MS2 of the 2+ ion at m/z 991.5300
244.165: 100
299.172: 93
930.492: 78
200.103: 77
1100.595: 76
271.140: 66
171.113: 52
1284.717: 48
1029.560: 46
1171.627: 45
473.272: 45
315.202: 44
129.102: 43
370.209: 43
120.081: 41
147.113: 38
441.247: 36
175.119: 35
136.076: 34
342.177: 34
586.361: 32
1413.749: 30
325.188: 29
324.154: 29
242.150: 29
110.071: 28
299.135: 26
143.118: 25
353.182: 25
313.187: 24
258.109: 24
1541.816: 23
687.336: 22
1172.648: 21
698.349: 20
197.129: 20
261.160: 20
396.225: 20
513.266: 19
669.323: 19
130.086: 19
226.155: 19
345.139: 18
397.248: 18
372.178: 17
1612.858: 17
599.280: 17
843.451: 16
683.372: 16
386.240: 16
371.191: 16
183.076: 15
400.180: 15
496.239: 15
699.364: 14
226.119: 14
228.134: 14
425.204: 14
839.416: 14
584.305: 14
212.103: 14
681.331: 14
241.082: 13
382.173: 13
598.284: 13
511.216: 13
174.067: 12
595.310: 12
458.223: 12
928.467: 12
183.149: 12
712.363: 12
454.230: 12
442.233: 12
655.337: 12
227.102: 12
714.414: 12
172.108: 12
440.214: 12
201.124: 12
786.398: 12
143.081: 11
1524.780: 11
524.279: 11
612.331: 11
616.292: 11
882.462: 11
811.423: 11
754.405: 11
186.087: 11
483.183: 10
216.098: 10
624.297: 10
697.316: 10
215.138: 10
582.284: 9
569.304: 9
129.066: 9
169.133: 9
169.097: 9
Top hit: VAQAAQELAAVSEQLSAAPK
Estimated confidence: 99%
Not ruled out: none close
Chemical formula: C85H144N24O30; Theoretical neutral mass: 1981.0480 Da; Bonds covered: 18 of 19; Precursor neutral mass: 1981.045 Da; Order not fixed by the main ion series: V1-A2
Fragment ions:
y1-H2O+ 129.102
y1-NH3+ 130.086
internal-AA 143.081
a2+ 143.118
y1+ 147.113
internal-AP 169.097
b2+ 171.113
internal-AQ-CO 172.108
internal-AQ 200.103
internal-LS 201.124
y2-H2O+ 226.155
internal-QL 242.150
y2+ 244.165
internal-QE 258.109
internal-AQA 271.140
b3+ 299.172
y3+ 315.202
internal-AQAA 342.177
internal-SEQ 345.139
b4-NH3+ 353.182
b4+ 370.209
internal-QEL 371.191
y4+ 386.240
internal-AAQE 400.180
b5+ 441.247
internal-AQEL 442.233
internal-SEQL 458.223
y5+ 473.272
b6+ 569.304
y6+ 586.361
b7+ 698.349
y7+ 714.414
b8+ 811.423
y8+ 843.451
b9+ 882.462
y9+ 930.492
y10+ 1029.560
y11+ 1100.595
y12+ 1171.627
y13+ 1284.717
y14+ 1413.749
y15-NH3+ 1524.780
y15+ 1541.816
y16+ 1612.858

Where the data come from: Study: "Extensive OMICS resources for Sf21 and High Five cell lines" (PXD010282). Organisms in this study: Spodoptera frugiperda and Trichoplusia ni. Sample details: strain: Sf21; material: cells; extract: tryptic peptides, high pH reversed-phase prefractionated; method: MaxQuant Andromeda peak list, HCD FTMS. Protease: trypsin. Processing: isotope clusters collapsed and converted to charge 1; other peaks left as measured.